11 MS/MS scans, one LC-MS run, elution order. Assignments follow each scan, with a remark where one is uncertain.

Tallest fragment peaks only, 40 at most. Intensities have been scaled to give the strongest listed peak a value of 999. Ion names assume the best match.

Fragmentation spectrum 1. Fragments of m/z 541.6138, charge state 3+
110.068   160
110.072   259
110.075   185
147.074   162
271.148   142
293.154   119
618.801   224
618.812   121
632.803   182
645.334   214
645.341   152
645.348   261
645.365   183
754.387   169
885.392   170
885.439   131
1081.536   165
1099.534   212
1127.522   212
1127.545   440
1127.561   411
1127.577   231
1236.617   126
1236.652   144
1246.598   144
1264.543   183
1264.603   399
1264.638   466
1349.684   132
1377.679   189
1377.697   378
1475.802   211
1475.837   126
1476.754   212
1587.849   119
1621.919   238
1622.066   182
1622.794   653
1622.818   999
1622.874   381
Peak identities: 110.072 is immonium H | 147.074 is y1+ | 271.148 is b2+ | 632.803 is b10++ | 645.348 is b5+ | 1099.534 is a9+ | 1127.545 is b9+ | 1236.617 is a10+ | 1246.598 is b10-H2O+ | 1264.603 is b10+ | 1349.684 is a11+ | 1377.679 is b11+ | 1476.754 is b12+ | 1622.818 is parent+
Peptide matches:
1. NRFLNHCLEHLVQ (secure, 99%)

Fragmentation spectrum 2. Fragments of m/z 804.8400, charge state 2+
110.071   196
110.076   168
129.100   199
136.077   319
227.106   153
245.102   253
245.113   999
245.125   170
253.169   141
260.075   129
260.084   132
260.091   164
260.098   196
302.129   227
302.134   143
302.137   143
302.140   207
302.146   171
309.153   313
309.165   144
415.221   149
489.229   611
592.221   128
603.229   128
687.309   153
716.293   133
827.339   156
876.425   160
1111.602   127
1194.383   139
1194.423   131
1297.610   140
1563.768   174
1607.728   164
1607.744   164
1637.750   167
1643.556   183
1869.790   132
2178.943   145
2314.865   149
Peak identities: 227.106 is y2-H2O+ | 245.113 is y2+ | 260.091 is b3+ | 302.134 is y3+ | 415.221 is y4+ | 603.229 is b6+ | 716.293 is b7+ | 827.339 is b8-H2O+ | 1194.423 is b11+
Peptide matches:
1. SGDLDDLEDSM[Oxidation]IGPE (probable, 90%)

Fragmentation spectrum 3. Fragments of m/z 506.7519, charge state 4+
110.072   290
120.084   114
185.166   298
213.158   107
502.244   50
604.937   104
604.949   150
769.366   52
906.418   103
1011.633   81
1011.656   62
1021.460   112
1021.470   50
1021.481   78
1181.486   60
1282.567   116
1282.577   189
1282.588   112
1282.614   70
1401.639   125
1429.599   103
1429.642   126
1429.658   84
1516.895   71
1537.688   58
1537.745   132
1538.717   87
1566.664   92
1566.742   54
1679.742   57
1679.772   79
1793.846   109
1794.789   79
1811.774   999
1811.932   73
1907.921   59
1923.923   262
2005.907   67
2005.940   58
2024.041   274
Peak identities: 110.072 is immonium H | 185.166 is a2+ | 213.158 is b2+ | 502.244 is parent-H2O++++ | 906.418 is y7+ | 1793.846 is y14-H2O+ | 1794.789 is y14-NH3+ | 1811.774 is y14+ | 1907.921 is y15-NH3+
Peptide matches:
1. VITFNRYSHDFNFHIN (uncertain, 60%)

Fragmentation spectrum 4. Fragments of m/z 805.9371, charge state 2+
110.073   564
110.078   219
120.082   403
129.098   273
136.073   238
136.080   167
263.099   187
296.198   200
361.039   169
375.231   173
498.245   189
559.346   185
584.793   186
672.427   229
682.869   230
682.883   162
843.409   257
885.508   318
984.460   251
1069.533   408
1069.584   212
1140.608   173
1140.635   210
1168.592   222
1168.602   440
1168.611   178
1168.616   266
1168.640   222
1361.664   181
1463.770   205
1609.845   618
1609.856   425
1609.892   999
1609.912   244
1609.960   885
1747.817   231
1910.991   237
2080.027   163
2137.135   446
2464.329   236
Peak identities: 110.073 is immonium H | 120.082 is immonium F | 296.198 is internal PVV | 498.245 is b4+ | 584.793 is b10++ | 682.869 is b12++ | 984.460 is b8+ | 1140.608 is a10+ | 1168.602 is b10+ | 1463.770 is b13+
Peptide matches:
1. HNFVIRCNLAPVVE (probable, 90%)

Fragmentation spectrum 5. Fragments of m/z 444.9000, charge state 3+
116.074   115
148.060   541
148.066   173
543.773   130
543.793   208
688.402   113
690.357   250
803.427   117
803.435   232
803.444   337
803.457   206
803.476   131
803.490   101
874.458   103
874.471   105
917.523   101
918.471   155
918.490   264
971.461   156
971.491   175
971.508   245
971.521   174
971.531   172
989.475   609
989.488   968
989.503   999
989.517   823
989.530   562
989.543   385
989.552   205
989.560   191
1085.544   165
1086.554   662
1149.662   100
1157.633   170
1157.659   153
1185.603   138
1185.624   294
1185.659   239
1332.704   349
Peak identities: 148.060 is y1+ | 874.471 is b8+ | 971.491 is b9-H2O+ | 989.503 is b9+ | 1086.554 is b10+ | 1157.633 is a11+ | 1185.624 is b11+
Peptide matches:
1. ADLFRGTLDPVE (probable, 90%)

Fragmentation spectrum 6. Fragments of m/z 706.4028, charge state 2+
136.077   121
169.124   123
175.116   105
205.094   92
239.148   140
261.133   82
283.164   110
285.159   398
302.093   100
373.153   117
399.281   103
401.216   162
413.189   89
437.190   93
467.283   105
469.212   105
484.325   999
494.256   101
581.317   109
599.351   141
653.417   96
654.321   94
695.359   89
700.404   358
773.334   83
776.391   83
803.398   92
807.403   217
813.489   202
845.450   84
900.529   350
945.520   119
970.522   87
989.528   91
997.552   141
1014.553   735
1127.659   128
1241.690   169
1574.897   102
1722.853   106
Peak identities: 175.116 is y1+ | 285.159 is b3+ | 467.283 is y4-NH3+ | 484.325 is y4+ | 581.317 is b6-H2O+ | 599.351 is y5+ | 695.359 is b7-NH3+ | 700.404 is y6+ | 813.489 is y7+ | 900.529 is y8+ | 997.552 is y9-NH3+ | 1014.553 is y9+ | 1127.659 is y10+ | 1241.690 is y11+
Peptide matches:
1. AVNLNSITDPVLR (secure, 99%)

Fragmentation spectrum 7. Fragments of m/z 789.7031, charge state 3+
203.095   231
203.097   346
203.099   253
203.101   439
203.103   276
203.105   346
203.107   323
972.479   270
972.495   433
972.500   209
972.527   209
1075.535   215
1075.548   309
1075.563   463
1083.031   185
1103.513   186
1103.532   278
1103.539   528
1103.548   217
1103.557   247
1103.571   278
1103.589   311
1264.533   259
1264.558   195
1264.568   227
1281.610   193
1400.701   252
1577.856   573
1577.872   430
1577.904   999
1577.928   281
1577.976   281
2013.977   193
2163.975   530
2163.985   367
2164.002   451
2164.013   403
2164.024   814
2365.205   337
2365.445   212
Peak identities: 203.103 is y2+ | 972.495 is b9+ | 1075.535 is a10+ | 1103.532 is b10+ | 1264.558 is y12+ | 1400.701 is b13+
Peptide matches:
1. GPAELRSFNMPSLDKMDGSMPS (uncertain, 60%)

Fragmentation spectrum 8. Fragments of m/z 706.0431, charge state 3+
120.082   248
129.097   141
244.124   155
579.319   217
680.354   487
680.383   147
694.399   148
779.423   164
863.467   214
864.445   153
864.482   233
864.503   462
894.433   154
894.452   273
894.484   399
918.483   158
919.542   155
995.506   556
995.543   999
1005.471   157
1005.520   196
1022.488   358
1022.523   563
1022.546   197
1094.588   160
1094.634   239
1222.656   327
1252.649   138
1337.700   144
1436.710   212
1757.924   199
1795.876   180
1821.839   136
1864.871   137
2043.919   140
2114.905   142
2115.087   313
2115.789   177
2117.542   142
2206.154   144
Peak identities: 120.082 is immonium F | 579.319 is y5+ | 680.354 is y6+ | 694.399 is b6+ | 779.423 is y7+ | 864.482 is b8+ | 894.452 is y8+ | 995.506 is b9+ | 1005.471 is y9-NH3+ | 1005.520 is b18-NH3++ | 1022.523 is y9+ | 1094.588 is b10+ | 1222.656 is b11+ | 1252.649 is y11+ | 1337.700 is b12+ | 1436.710 is b13+
Peptide matches:
1. KPIPEELGMVQDVTFVDKA (probable, 90%)

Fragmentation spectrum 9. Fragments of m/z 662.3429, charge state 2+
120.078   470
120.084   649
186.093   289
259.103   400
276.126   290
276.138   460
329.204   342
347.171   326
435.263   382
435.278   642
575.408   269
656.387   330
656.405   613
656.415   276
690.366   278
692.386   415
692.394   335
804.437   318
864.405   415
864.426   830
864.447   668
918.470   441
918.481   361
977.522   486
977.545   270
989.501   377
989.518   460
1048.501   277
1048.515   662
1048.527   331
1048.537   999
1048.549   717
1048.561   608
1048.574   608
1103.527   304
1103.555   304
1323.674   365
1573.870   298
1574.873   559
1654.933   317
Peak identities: 120.078 is immonium F | 259.103 is b2-NH3+ | 276.138 is b2+ | 347.171 is b3+ | 435.278 is y3+ | 692.386 is y6+ | 864.426 is y8+ | 977.522 is y9+ | 1048.537 is y10+ | 1323.674 is parent+
Peptide matches:
1. FQALGDAADIRF (probable, 90%)

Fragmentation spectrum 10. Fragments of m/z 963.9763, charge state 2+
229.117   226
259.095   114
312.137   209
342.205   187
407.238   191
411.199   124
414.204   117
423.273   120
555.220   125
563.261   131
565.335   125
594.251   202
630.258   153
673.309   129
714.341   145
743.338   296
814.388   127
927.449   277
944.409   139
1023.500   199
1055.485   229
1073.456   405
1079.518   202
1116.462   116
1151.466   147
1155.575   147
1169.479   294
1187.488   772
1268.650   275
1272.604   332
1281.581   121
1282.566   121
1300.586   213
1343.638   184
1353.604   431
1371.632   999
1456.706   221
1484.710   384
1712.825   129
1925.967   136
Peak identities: 259.095 is b2+ | 342.205 is internal IID | 414.204 is internal DNIA | 594.251 is b10++ | 714.341 is b6+ | 1073.456 is b9+ | 1169.479 is b10-H2O+ | 1187.488 is b10+ | 1272.604 is a11+ | 1282.566 is b11-H2O+ | 1300.586 is b11+ | 1343.638 is a12+ | 1353.604 is b12-H2O+ | 1371.632 is b12+ | 1456.706 is a13+ | 1484.710 is b13+ | 1712.825 is b15+
Peptide matches:
1. EEADIREDDNIAIIDVP (secure, 99%)

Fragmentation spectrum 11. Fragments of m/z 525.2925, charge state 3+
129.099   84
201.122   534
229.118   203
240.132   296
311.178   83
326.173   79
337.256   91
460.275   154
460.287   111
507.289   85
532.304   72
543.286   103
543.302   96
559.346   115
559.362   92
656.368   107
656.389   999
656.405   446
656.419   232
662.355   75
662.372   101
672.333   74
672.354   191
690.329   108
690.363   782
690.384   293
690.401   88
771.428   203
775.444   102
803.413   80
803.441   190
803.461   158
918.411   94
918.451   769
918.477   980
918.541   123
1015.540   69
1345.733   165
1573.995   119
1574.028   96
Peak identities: 201.122 is a2+ | 229.118 is b2+ | 326.173 is internal LDP | 460.275 is y4+ | 532.304 is b4+ | 559.346 is y5+ | 656.405 is y6+ | 662.372 is a6+ | 672.354 is b6-H2O+ | 690.363 is b6+ | 771.428 is y7+ | 775.444 is a7+ | 803.441 is b7+ | 918.477 is b8+ | 1015.540 is b9+ | 1345.733 is y12+
Peptide matches:
1. DLFRGTLDPVEKAL (secure, 99%)

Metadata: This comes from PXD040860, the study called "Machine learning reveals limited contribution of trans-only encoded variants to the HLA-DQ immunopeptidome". organism=Homo sapiens. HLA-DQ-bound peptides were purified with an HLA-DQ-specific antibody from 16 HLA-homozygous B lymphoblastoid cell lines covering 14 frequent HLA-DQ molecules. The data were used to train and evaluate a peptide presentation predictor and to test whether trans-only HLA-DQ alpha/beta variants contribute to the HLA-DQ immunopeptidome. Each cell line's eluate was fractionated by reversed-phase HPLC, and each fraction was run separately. Conditions of this sample: run type: fraction series; strain: IHW09063; material: HLA-homozygous B lymphoblastoid cells; medium: RPMI with 15% fetal bovine serum and sodium pyruvate; extract: HLA-DQ-bound peptides (SPVL3 antibody affinity eluate); fraction: RP-HPLC fraction 23. Digestion protocol: none (no protease). Mass spectrometer used: TripleTOF 5600.